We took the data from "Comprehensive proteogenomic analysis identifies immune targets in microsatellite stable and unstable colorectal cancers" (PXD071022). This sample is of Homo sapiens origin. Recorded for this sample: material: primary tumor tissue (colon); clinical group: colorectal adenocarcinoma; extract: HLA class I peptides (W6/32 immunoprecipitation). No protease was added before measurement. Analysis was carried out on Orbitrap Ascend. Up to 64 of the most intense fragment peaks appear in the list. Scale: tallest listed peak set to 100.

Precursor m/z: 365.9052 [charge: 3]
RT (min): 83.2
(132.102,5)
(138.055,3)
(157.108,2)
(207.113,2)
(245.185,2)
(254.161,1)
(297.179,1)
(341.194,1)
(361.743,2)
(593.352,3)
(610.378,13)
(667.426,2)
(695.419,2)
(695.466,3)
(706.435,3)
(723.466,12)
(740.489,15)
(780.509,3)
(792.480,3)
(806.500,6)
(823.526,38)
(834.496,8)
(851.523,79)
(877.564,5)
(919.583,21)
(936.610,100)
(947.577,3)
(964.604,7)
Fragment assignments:
132.10  y_1 +L
245.19  y_2 +L
254.16  b_2 +RP
341.19  b_3 +S
610.38  b_5 +LR
723.47  b_6 +L
851.52  b_7 +Q
964.60  b_8 +L
593.35  b_5-17
297.18  b_5-17^2
706.44  b_6-17
834.50  b_7-17
947.58  b_8-17
695.47  a_6
823.53  a_7
936.61  a_8
695.42  int. PSLRLQ
Peptide matches:
* RPSLRLQLL (prob. 0.99)
Molecular formula: C49H90N16O12
Precursor mass error: +1.2 ppm
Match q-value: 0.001
Source protein: Eukaryotic translation initiation factor 3 subunit M (EIF3M, Q7L2H7)
Protein's organism: Homo sapiens
Stretches of unproven order: R1-P2, L4-R5